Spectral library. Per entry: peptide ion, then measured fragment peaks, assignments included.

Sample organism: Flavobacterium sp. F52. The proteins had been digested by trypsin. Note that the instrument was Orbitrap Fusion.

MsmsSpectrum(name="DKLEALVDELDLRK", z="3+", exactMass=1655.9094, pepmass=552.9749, x=[243.137, 339.199, 357.208, 416.299, 427.264, 486.252, 492.268, 494.273, 496.842, 522.244, 531.324, 538.920, 542.025, 547.297, 550.815, 551.315, 554.776, 557.290, 558.302, 559.294, 586.331, 586.837, 599.245, 641.340, 641.853, 644.405, 650.860, 652.361, 670.373, 699.391, 707.404, 707.896, 708.404, 769.449, 773.444, 773.478, 884.469, 888.474, 987.542, 1013.496], RelativeIntensity=[0.10, 0.10, 0.09, 0.28, 0.14, 0.09, 0.10, 0.24, 0.10, 0.10, 0.71, 0.11, 0.12, 0.21, 0.09, 0.10, 0.11, 0.48, 0.24, 0.09, 0.18, 0.25, 0.10, 0.18, 0.21, 0.53, 0.75, 0.26, 0.93, 0.12, 0.21, 0.26, 0.39, 0.17, 0.35, 0.12, 0.18, 1.00, 0.36, 0.10], ann=["", "b3-H2O", "b3", "y3", "", "b4", "", "y8++", "", "", "y4", "", "", "parent-NH3+++", "y9++", "y9++ isotope", "", "b5", "", "", "y10++", "y10++ isotope", "", "", "y11-H2O++", "y5", "y11++", "b6-H2O", "b6", "", "y12++", "", "", "b7", "y6", "", "b8", "y7", "y8", "b9"])
Chance of being right: 0.99

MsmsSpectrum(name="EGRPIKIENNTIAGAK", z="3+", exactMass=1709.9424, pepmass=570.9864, x=[275.173, 343.170, 346.207, 388.742, 396.722, 397.746, 459.292, 462.267, 507.301, 519.289, 525.312, 527.970, 535.298, 553.307, 559.297, 560.337, 564.982, 565.312, 576.307, 609.315, 609.816, 612.835, 617.828, 626.833, 669.375, 674.380, 674.871, 675.371, 681.400, 683.383, 747.406, 766.490, 771.399, 782.927, 788.424, 794.485, 900.441, 917.467, 923.528, 1030.547], RelativeIntensity=[0.19, 0.16, 0.42, 0.23, 0.10, 0.17, 0.31, 0.22, 0.10, 0.11, 0.28, 0.16, 0.33, 0.52, 0.11, 0.45, 0.39, 0.66, 0.10, 0.12, 0.14, 0.17, 0.30, 0.29, 0.11, 0.42, 0.15, 0.20, 1.00, 0.23, 0.13, 0.13, 0.16, 0.12, 0.60, 0.23, 0.15, 0.61, 0.14, 0.12], ann=["y3", "b3", "y4", "b7-H2O++", "", "b7++", "y5", "b8++", "", "b9++", "a5", "y15+++", "b5-H2O", "b5", "", "y6", "parent-H2O+++", "parent-NH3+++", "b10++", "", "", "", "b11-H2O++", "b11++", "", "y7", "", "", "b6", "", "b14++", "a7", "y8-NH3", "b15++", "y8", "b7", "y9-NH3", "y9", "b8", "y10"])
Chance of being right: 0.99

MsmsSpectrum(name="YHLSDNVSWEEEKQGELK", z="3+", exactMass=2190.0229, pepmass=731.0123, x=[250.117, 260.199, 273.135, 284.099, 301.128, 352.212, 414.210, 480.750, 536.271, 542.742, 545.271, 574.319, 616.272, 638.309, 651.907, 676.659, 681.823, 682.335, 719.334, 725.009, 725.343, 726.707, 773.401, 788.379, 789.383, 827.750, 829.378, 831.461, 845.896, 889.411, 898.406, 916.411, 936.947, 937.445, 945.953, 960.494, 966.927, 975.487, 1023.459, 1089.539], RelativeIntensity=[0.05, 0.08, 0.12, 0.10, 0.66, 0.06, 0.28, 0.09, 0.06, 0.12, 0.11, 0.10, 0.08, 0.15, 0.05, 0.79, 0.10, 0.06, 0.19, 0.12, 0.39, 0.07, 0.05, 0.05, 0.07, 0.06, 0.13, 0.09, 0.10, 0.52, 0.07, 0.19, 0.06, 0.07, 1.00, 0.08, 0.18, 0.05, 0.05, 0.05], ann=["", "y2", "a2", "", "b2", "", "b3", "y8++", "y9-H2O++", "b9-H2O++", "y9++", "y5", "b5", "y10++", "", "y17+++", "y11++", "", "", "parent-H2O+++", "parent-NH3+++", "", "", "y13++", "", "", "b7", "y7", "y14++", "y15++", "b8-H2O", "b8", "y16-H2O++", "y16-NH3++", "y16++", "y8", "", "", "", "y9"])
Chance of being right: 0.99